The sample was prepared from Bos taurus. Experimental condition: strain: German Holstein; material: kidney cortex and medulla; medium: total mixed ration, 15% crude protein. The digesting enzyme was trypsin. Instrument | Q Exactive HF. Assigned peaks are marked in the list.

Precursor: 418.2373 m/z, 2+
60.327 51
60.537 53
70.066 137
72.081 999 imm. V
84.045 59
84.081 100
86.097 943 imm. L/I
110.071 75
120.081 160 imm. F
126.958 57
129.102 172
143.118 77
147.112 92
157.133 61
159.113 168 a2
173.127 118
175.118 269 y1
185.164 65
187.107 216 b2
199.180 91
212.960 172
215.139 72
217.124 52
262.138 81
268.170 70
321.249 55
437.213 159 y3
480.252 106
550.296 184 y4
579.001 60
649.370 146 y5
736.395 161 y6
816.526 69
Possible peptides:
  VSVLFDR (firm, 99%)
Chemical formula: C38H62N10O11 | Calculated mass: 834.4600 Da | Mass error: +0.1 ppm | Share of listed intensity explained: 64% | Bonds covered: 5 of 6 | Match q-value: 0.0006 | Protein's organism: Bos taurus | Precursor neutral mass: 834.460 Da